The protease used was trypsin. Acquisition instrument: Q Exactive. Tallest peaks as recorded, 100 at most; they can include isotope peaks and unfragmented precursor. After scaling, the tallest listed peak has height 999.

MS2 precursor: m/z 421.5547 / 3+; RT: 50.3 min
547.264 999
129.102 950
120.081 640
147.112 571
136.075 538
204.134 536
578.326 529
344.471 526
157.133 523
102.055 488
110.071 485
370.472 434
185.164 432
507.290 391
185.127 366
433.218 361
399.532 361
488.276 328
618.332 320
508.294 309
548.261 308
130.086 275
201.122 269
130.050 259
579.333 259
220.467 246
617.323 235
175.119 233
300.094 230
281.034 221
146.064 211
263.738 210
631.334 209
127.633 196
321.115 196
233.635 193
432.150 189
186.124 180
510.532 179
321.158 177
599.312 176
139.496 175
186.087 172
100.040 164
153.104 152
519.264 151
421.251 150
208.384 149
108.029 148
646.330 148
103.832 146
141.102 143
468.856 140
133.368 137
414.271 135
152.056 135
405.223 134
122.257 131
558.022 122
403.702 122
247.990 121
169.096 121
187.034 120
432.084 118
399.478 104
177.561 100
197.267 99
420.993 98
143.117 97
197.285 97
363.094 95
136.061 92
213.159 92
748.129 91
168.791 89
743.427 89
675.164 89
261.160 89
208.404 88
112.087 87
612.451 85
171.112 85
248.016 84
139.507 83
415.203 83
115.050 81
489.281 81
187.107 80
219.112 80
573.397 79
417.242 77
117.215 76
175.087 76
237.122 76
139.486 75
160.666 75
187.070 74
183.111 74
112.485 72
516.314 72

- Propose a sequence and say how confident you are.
  REFNVEANVGK
Confidence: 99%

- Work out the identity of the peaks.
  102.055 immonium E, 112.087 immonium R-NH3, 120.081 immonium F, 129.102 y1-H2O, 130.086 y1-NH3, 147.112 y1, 186.124 y2-H2O, 187.107 y2-NH3, 204.134 y2, 405.223 a3, 415.203 b3-H2O, 417.242 y4, 433.218 b3, 488.276 y5, 489.281 y5 isotope, 519.264 a4, 547.264 b4, 599.312 y6-H2O, 617.323 y6, 618.332 a5, 646.330 b5

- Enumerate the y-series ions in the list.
  y1, y2, y4, y5 and y6.